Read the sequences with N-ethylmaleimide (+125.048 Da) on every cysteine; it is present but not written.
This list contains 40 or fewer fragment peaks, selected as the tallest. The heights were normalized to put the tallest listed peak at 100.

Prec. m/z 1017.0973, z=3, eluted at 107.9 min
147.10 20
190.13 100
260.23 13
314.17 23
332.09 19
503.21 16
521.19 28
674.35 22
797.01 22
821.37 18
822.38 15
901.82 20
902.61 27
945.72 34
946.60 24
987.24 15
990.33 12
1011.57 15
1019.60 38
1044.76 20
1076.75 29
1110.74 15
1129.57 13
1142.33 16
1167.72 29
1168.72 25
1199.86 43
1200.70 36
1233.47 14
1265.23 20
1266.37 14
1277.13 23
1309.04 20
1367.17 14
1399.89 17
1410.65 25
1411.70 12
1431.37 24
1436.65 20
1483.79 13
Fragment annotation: 147.10 is y1; 260.23 is y2; 674.35 is y5; 821.37 is y6; 1436.65 is y11; 797.01 is y12++; 901.82 is y14++; 945.72 is y15++; 1076.75 is y17++; 1199.86 is y19++; 1265.23 is y20++; 1309.04 is y21++; 190.13 is b1; 521.19 is b4; 503.21 is b4-H2O; 1142.33 is b9-H2O or y18++
Possible identities: {"(ac)-M(ox)EDSMDMDM(ox)SPLRPQNYLFGCELK": 0.70, "(ac)-M(ox)EDSMDM(ox)DMSPLRPQNYLFGCELK": 0.30}
Localization is not certain.
Measured neutral mass: 3048.270 Da

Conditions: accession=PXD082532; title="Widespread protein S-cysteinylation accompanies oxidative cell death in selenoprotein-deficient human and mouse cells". The study covers Homo sapiens and Mus musculus. Experimental condition: extract: in-gel tryptic digest. The peptides result from digestion with trypsin. Mass spectrometer Orbitrap Fusion Lumos, fragmentation HCD. Fragments were measured at unit resolution, so match them within 0.5 m/z.